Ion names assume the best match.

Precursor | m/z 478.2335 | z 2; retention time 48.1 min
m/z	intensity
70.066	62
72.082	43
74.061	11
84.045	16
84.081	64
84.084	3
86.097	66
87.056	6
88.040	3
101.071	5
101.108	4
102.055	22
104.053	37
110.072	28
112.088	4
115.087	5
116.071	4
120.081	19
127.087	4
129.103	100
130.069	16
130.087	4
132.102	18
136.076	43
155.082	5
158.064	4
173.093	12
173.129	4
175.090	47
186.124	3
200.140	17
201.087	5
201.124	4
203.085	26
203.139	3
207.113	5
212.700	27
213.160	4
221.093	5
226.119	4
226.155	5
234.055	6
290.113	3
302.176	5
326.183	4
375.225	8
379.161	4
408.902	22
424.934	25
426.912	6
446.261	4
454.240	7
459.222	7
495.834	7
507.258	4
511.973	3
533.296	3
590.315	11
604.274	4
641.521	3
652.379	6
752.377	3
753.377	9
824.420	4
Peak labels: y1 (132.102); y3 (375.225); y4 (446.261); y5 (533.296); y6 (590.315); y7 (753.377); y8 (824.420); b2 (203.085); a2 (175.090); int AYGS (379.161); Imm-K-NH3 (84.081); Imm-L/I (86.097); Imm-D (88.040); Imm-K (101.108); Imm-M (104.053); Imm-Y (136.076)
Leading candidate: MAYGSAKDL
Confidence: 99%
Also possible: none in contention
PTMs: none
Chemical formula: C41H66N10O14S
Protein match: STE20-related kinase adapter protein alpha (STRADA, Q7RTN6)
Residues: 150-158

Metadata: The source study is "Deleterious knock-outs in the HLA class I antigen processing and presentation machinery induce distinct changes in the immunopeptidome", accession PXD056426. Biological source: Homo sapiens. Conditions of this sample: strain: HAP1; material: cultured cells; extract: HLA class I immunopeptides (W6/32 immunoprecipitation). Note that the peptides were measured with no protease digestion. The peptide ions were fragmented by HCD; the mass spectrometer was Q Exactive HF.